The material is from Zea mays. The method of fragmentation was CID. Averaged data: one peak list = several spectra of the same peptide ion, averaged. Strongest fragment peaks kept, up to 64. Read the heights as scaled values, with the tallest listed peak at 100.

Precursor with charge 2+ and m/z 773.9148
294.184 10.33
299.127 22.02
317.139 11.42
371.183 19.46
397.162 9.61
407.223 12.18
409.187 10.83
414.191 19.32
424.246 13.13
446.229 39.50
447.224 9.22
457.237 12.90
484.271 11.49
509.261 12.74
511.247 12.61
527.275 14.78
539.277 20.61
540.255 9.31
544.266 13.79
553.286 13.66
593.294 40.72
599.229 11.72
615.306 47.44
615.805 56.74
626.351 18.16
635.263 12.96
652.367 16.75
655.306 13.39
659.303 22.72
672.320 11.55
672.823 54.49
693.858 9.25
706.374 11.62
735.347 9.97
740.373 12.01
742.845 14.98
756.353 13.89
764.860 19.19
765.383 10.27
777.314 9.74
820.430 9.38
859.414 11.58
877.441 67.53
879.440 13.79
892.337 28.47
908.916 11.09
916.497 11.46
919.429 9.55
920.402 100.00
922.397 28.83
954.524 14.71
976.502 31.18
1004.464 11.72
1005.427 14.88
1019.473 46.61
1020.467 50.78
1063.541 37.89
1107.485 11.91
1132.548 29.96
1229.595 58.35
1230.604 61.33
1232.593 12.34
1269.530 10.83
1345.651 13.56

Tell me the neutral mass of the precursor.
Computed: 1545.815 Da. Method: (m/z − 1.00728) × 2.

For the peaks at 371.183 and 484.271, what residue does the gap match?
Spacing 113.088 -> leucine or isoleucine (L/I), residue mass 113.084.

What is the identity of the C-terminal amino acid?
That is arginine (R).

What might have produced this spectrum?
VAAELSVGNIFPSSR
P(correct): 99%
Close rivals: none in contention

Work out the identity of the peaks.
- 371.183: b_4
- 446.229: y_4
- 484.271: b_5
- 553.286: b_6-H2O
- 593.294: y_5
- 652.367: b_7-H2O
- 706.374: y_6
- 765.383: parent-NH3++
- 820.430: y_7
- 859.414: y_8-H2O
- 877.441: y_8
- 954.524: b_10
- 976.502: y_9
- 1063.541: y_10

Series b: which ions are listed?
b4, b5 and b10.

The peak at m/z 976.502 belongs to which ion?
The m/z 976.502 peak is y_9, meaning the last 9 residues (VGNIFPSSR), charge 1+.

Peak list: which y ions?
y4, y5, y6, y7, y8, y9 and y10.

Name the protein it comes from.
Zealexin A1 synthase (CYP71Z18, B4FVP3), residues 210 to 224.